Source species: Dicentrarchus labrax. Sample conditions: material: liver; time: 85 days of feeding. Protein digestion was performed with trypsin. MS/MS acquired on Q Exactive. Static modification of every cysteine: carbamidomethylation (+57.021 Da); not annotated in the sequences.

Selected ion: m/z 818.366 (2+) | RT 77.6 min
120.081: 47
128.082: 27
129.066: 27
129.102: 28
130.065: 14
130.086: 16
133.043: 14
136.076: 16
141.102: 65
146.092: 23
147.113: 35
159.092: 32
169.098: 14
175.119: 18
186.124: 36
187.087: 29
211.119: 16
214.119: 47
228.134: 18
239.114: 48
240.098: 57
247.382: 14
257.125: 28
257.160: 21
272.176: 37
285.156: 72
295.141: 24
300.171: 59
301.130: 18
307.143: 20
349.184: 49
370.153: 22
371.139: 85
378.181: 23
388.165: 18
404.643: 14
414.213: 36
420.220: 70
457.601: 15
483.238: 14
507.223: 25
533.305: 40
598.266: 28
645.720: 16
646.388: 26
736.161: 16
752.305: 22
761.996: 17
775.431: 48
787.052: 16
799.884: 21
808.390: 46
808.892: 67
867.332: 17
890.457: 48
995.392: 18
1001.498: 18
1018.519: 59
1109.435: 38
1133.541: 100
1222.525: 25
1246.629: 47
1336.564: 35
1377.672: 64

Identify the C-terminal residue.
K (lysine).

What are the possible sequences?
LWNLNQDNMEACK
Certainty: 99%
Alternative assignments: none in contention

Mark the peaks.
129.102 y1-H2O+
130.086 y1-NH3+
133.043 immonium C(cam)
147.113 y1+
159.092 immonium W
272.176 a2+
300.171 b2+
307.143 y2+
378.181 y3+
414.213 b3+
507.223 y4+
752.305 y6+
867.332 y7+
995.392 y8+
1109.435 y9+
1222.525 y10+
1336.564 y11+

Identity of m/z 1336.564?
m/z 1336.564 represents y11+, namely the last 11 residues (NLNQDNMEACK), charge 1+.

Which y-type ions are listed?
y1, y2, y3, y4, y6, y7, y8, y9, y10 and y11.

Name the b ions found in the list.
b2 and b3.